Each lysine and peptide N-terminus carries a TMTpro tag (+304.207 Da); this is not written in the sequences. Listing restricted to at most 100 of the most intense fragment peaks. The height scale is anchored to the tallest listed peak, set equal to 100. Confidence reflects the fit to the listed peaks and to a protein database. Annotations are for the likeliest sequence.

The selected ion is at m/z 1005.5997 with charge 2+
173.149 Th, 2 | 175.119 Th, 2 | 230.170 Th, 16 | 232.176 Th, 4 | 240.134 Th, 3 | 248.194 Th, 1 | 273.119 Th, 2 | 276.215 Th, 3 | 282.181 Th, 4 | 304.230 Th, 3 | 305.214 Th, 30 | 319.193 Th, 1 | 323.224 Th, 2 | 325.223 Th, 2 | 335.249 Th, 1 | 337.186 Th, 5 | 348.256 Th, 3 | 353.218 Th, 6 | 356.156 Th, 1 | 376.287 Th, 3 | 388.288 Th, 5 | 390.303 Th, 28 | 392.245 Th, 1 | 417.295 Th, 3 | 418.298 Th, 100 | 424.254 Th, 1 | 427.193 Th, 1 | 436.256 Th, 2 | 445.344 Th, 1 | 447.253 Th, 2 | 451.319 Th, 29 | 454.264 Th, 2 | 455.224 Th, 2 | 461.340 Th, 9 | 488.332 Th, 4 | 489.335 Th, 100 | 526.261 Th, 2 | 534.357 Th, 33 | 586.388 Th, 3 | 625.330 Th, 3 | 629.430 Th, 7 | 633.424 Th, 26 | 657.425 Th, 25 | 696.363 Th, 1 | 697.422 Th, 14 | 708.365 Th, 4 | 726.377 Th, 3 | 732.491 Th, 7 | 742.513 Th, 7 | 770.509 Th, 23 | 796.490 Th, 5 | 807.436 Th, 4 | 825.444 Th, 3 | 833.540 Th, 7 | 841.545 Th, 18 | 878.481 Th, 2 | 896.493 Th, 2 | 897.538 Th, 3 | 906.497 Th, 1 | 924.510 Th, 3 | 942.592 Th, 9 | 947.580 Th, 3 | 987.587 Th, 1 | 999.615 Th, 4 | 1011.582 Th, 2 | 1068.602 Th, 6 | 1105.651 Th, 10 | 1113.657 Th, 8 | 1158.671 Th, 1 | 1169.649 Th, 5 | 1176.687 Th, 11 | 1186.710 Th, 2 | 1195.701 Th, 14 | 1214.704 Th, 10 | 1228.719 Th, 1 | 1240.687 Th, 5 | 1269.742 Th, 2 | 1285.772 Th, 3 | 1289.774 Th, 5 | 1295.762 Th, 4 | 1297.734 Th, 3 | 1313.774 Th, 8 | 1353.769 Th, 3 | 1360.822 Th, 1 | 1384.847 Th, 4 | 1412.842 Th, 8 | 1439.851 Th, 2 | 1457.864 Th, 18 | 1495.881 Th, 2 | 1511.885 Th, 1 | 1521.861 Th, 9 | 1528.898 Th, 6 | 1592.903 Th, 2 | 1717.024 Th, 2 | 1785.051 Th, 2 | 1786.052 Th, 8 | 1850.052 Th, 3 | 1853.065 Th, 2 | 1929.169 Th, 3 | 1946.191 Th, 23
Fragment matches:
451.319,y1
697.422,y3
796.490,y4
897.538,y5
1011.582,y6
1068.602,y7
1169.649,y8
1240.687,y9
1353.769,y10
1521.861,y12
1592.903,y13
418.298,b1
489.335,b2
586.388,b3
657.425,b4
770.509,b5
841.545,b6
942.592,b7
999.615,b8
1113.657,b9
1214.704,b10
1313.774,b11
1412.842,b12
534.357,y2-CH4SO
633.424,y3-CH4SO
732.491,y4-CH4SO
833.540,y5-CH4SO
947.580,y6-CH4SO
1105.651,y8-CH4SO
1176.687,y9-CH4SO
1289.774,y10-CH4SO
1457.864,y12-CH4SO
1528.898,y13-CH4SO
1295.762,b11-H2O
1495.881,b13-CH4SO
390.303,a1
461.340,a2
629.430,a4
742.513,a5
1186.710,a10
1285.772,a11
1384.847,a12
240.134,int. APA
273.119,int. TGN
282.181,int. PAL
353.218,int. APAL
454.264,int. PALAT
305.214,tag ion
Leading candidate: LAPALATGNTVVM(+15.99)K, probability 0.99
PTMs: oxidation on M13 | Bonds covered: 13 of 13 | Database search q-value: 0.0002 | Measured neutral mass: 2009.185 Da | Order not fixed by the main ion series: none

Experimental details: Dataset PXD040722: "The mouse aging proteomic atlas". Taxon: Mus musculus. Sample details: strain: C57BL/6J; genotype: wild type; mixed in run: ages 6, 15, 24 and 30 months. Protease: trypsin. MS/MS acquired on Orbitrap Fusion Lumos.